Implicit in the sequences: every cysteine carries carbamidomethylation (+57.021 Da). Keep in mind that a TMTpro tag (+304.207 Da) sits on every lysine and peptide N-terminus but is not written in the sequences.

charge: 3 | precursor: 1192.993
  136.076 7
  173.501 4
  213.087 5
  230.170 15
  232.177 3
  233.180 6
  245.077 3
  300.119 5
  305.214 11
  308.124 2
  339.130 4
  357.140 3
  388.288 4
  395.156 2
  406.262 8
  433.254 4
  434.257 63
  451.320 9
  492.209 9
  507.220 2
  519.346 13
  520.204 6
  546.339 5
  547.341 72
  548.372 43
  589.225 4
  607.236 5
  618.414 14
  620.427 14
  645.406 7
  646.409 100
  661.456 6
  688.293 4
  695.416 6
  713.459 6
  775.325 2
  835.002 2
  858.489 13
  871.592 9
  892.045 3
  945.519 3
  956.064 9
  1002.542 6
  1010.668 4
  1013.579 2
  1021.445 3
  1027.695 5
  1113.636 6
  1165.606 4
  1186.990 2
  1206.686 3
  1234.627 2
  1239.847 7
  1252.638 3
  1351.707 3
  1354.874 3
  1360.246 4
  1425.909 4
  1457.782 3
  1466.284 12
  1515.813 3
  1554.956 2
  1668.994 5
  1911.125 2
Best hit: EIVPDSGYSVSIDEINEADLVRPLLPK (confidence 99%)
Mods: only the fixed ones | Elemental formula: C148[13C]14H264N34[15N]4O51 | Calculated monoisotopic mass: 3575.9584 Da | Bond coverage: 21 of 26 | Protein: Protein SON (Son, F1MAQ7) | Protein positions: 1734-1760 | Order not fixed by the main ion series: P4-D5, S11-I12, E14-I15, L20-V21, P23-L24
Peak identities: 646.409 = b3 | 547.341 = b2 | 434.257 = b1 | 548.372 = y2 | 620.427 = y8++ | 618.414 = a3 | 519.346 = a2 | 858.489 = b5 | 1466.284 = y24++ | 305.214 = cleaved tag | 871.592 = y5 | 956.064 = y14++ | 451.320 = y1 | 406.262 = a1 | 1239.847 = y8 | 136.076 = imm. Y | 1113.636 = y17++ | 1002.542 = b7 | 520.204 = internal PDSGY | 661.456 = y3 | 713.459 = y10++ | 213.087 = internal PD | 1668.994 = y12 | 1027.695 = y6 | 607.236 = internal PDSGYS | 300.119 = internal PDS | 1425.909 = y10 | 1010.668 = y6-NH3 | 1360.246 = y22++ | 1165.606 = b8 | 357.140 = internal PDSG | 945.519 = b6 | 1252.638 = b9 | 1206.686 = y19++ | 1354.874 = y9 | 1457.782 = y24-NH3++ | 1515.813 = y25++ | 245.077 = internal DE | 1351.707 = b10 | 1911.125 = y14 | 835.002 = y12++ | 395.156 = internal SGYS | 308.124 = internal SGY | 1234.627 = b9-H2O | 1013.579 = y15++ | 1554.956 = y11 | 1186.990 = precursor-H2O+++

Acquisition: Sample organism: Rattus norvegicus. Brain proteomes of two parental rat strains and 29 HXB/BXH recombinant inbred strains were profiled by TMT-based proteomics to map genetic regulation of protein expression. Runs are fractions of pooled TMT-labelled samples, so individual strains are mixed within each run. The digesting enzyme was trypsin. Precursors were fragmented using HCD; instrument: Orbitrap Fusion.